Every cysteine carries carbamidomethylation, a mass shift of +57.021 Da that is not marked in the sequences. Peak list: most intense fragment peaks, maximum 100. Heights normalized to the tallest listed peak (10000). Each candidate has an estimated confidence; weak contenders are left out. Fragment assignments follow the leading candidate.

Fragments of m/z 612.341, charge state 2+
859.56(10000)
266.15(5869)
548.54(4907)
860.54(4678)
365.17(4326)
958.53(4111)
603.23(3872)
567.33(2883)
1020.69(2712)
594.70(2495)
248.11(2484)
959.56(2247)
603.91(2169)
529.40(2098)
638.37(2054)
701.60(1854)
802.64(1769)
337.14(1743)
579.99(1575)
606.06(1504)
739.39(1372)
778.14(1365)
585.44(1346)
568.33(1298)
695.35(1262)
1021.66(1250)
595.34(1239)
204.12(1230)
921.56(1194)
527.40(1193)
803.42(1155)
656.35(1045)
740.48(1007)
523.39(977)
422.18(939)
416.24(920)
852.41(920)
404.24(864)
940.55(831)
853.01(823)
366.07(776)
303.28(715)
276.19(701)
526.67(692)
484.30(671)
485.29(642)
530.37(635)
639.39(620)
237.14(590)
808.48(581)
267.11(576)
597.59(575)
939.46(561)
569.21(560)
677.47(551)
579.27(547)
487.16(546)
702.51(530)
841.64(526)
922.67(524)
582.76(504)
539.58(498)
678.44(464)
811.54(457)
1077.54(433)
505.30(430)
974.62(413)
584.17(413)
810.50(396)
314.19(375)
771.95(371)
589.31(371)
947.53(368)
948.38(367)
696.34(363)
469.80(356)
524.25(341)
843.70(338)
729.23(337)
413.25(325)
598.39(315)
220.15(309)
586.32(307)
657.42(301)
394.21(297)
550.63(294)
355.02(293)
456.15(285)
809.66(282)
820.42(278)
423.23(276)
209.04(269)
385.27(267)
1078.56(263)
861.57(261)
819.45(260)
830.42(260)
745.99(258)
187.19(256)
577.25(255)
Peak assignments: y2 204.12 | y3 303.28 | y4 416.24 | y5 529.40 | y7 701.60 | y8 802.64 | y9 859.56 | y10 958.53 | y11^2 548.54 | b3 266.15 | b4 365.17 | b5 422.18 | b6 523.39 | b8 695.35 | b9 808.48 | b10 921.56 | b11 1020.69 | y2-NH3 187.19 | y10-H2O 940.55 | b3-H2O 248.11 | b5-H2O 404.24 | b6-H2O 505.30 | b8-H2O 677.47 | a4 337.14 | a5 394.21 | prec-H2O^2 603.23 | b4 iso1 366.07 | b5 iso1 423.23 | b6 iso1 524.25 | y5 iso1 530.37 | b8 iso1 696.34 | y7 iso1 702.51 | b9 iso1 809.66 | y9 iso1 860.54 | b10 iso1 922.67 | y10 iso1 959.56 | b11 iso1 1021.66
ID: GAHVGTGDILVGK
Chance of being right: 99%
Other possibilities: none found
Modifications: none; Calculated monoisotopic mass: 1222.6670 Da; Intensity explained: 61%; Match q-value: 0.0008; From protein: DNA-directed RNA polymerase subunit beta (rpoB, U1GE03); Residues: 779-791; Protein's organism: Cutibacterium granulosum; Observed mass: 1222.667 Da; Order not shown by the fragments: G1-A2, G7-D8, G12-K13

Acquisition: The origin of the sample is Cutibacterium granulosum DSM 20700. Digestion enzyme: trypsin. How were the spectra acquired? On Orbitrap Fusion Lumos, using CID. Fragment m/z values are accurate only to about 0.5.